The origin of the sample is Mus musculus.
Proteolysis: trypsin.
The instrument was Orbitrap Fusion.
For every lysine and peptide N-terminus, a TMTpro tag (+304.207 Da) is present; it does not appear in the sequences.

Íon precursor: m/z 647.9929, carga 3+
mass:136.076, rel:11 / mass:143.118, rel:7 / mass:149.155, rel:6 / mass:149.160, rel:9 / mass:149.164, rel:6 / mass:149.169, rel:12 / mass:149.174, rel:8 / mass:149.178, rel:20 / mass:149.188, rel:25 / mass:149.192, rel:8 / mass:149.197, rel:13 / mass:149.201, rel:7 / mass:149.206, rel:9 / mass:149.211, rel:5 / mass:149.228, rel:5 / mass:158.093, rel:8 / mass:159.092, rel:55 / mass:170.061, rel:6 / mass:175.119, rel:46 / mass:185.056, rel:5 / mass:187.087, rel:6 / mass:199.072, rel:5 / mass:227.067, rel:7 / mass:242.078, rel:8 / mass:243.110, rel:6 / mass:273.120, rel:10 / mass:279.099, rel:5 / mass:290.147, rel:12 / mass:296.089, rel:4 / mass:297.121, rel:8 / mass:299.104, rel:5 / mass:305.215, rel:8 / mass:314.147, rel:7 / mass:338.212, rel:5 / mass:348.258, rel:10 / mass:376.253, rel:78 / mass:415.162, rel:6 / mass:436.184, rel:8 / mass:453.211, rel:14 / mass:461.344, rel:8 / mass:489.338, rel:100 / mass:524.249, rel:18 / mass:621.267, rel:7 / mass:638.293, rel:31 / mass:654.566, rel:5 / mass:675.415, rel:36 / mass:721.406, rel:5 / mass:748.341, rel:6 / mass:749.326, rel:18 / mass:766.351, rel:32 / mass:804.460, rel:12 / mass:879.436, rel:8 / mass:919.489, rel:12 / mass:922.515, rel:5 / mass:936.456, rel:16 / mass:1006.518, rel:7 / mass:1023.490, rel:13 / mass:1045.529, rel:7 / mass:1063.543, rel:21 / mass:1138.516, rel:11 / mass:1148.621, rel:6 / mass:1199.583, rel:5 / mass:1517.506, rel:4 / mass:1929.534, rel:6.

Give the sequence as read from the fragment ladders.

With a charge of 3+, the precursor at m/z 647.9929 amounts to 1940.957 Da as a neutral molecule.

y series | from C-terminus | start H2O + H+ (19.018):
y1 175.119: +156.101 = R
y2 290.147: +115.028 = D
y3 453.211: +163.064 = Y
y4 524.249: +71.038 = A
y5 638.293: +114.044 = N
y6 766.351: +128.058 = Q
y7 879.436: +113.085 = L/I
y8 936.456: +57.020 = G
y9 1023.490: +87.034 = S
y10 1138.516: +115.026 = D
Step from the final y ion to the whole peptide (MH+): 803.45 = a gap that this step does not resolve

Reading from the N-terminal end, the b series starts at a proton (1.007):
b1 376.253: +375.246 = A with the terminal +304.21
b2 489.338: +113.085 = L/I
b3 675.415: +186.077 = W
b4 804.460: +129.045 = E
b5 919.489: +115.029 = D
b6 1006.518: +87.029 = S
b7 1063.543: +57.025 = G

The peptide that matches is ALWEDSGIQNAYDR, with a calculated mass of 1940.955 Da. Caveat: nothing in these steps tells L from I.

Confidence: 0.99
Fragment matches: 136.076 [immonium Y], 158.093 [y1-NH3], 159.092 [immonium W], 175.119 [y1], 243.110 [int QN], 273.120 [y2-NH3], 279.099 [int YD], 290.147 [y2], 305.215 [tag ion], 314.147 [int QNA], 348.258 [a1], 376.253 [b1], 436.184 [y3-NH3], 453.211 [y3], 461.344 [a2], 489.338 [b2], 524.249 [y4], 621.267 [y5-NH3], 638.293 [y5], 675.415 [b3], 748.341 [y6-H2O], 749.326 [y6-NH3], 766.351 [y6], 804.460 [b4], 879.436 [y7], 919.489 [b5], 936.456 [y8], 1006.518 [b6], 1023.490 [y9], 1045.529 [b7-H2O], 1063.543 [b7], 1138.516 [y10]